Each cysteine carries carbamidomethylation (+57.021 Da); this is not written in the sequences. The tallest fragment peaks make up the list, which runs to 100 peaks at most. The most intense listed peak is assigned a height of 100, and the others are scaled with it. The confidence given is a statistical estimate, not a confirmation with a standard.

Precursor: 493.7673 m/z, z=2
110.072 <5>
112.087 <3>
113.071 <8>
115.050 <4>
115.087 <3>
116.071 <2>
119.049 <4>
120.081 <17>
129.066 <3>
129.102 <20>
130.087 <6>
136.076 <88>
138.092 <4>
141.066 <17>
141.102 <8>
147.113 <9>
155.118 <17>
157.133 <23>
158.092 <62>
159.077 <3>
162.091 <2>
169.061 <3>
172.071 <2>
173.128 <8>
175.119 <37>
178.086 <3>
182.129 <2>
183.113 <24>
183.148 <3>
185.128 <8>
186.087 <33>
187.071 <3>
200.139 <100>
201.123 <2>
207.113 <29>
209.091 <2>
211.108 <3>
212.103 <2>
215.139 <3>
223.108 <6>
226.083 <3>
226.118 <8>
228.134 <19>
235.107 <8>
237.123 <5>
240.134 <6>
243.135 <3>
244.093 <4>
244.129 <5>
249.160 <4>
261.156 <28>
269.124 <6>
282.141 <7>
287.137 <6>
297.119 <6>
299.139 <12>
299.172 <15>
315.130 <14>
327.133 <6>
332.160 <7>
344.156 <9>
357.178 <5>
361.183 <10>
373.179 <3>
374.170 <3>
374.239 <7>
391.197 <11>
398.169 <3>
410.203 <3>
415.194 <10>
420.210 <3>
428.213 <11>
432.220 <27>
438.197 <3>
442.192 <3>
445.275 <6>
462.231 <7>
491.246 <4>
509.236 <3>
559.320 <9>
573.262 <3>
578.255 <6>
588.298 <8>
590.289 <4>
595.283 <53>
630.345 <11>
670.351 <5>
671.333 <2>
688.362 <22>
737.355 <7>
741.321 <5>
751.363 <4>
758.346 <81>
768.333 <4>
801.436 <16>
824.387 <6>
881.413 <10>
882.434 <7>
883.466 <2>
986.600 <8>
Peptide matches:
- NAIENAINK | 0.99
Molecular formula: C41H71N13O15; Calculated mass: 985.5193 Da; Intensity explained: 29%; Bonds covered: 7 of 8; Order taken from the database: N1-A2
Assignments: 158.09 -> a2, 595.28 -> b6-H2O, 186.09 -> b2, 261.16 -> y2, 688.36 -> y6, 129.10 -> y1-H2O, 299.17 -> b3, 315.13 -> int ENA, 428.21 -> b4, 147.11 -> y1, 559.32 -> y5, 374.24 -> y3, 282.14 -> b3-NH3, 297.12 -> int ENA-H2O, 445.28 -> y4, 130.09 -> y1-NH3, 244.13 -> y2-NH3, 670.35 -> y6-H2O, 357.18 -> int IEN, 410.20 -> b4-H2O, 169.06 -> b2-NH3, 671.33 -> y6-NH3

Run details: The study covers Spodoptera frugiperda and Trichoplusia ni. Conditions of this sample: strain: Sf21; material: cells; extract: tryptic peptides, high pH reversed-phase prefractionated; method: MaxQuant Andromeda peak list, HCD FTMS. The proteins had been digested by trypsin. The peak lists were processed by MaxQuant, which moves fragments of known charge to their 1+ m/z.